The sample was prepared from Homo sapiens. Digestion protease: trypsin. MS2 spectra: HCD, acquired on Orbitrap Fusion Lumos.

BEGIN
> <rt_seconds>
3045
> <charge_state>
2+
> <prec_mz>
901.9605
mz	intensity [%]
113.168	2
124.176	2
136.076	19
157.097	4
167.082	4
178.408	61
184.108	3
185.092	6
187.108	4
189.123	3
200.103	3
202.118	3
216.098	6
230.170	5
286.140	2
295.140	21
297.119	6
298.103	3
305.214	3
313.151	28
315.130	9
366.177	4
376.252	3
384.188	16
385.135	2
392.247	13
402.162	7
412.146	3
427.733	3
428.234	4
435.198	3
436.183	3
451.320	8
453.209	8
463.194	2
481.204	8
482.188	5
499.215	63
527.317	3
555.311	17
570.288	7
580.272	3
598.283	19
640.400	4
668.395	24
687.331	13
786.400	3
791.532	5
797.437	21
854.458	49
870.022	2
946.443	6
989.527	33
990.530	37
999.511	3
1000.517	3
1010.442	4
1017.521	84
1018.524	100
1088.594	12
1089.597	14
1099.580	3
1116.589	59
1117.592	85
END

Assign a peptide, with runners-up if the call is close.
#1 [+304.2071]-SYIEGYVPSQADVA | 99%

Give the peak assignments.
136.076 [imm Y] | 189.123 [y2] | 286.140 [y3-H2O] | 295.140 [PSQ-H2O internal] | 305.214 [whole tag] | 313.151 [PSQ internal] | 315.130 [QAD internal] | 384.188 [PSQA internal] | 392.247 [b1] | 402.162 [SQAD internal] | 499.215 [PSQAD internal] | 527.317 [a2] | 555.311 [b2] | 598.283 [PSQADV internal] | 640.400 [a3] | 668.395 [b3] | 687.331 [y7] | 786.400 [y8] | 797.437 [b4] | 854.458 [b5] | 989.527 [a6] | 990.530 [a6 iso1] | 999.511 [b6-H2O] | 1000.517 [b6-H2O iso1] | 1017.521 [b6] | 1018.524 [b6 iso1] | 1088.594 [a7] | 1089.597 [a7 iso1] | 1116.589 [b7]

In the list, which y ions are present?
y2, y7 and y8.

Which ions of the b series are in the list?
b1, b2, b3, b4, b5, b6 and b7.

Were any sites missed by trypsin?
Zero.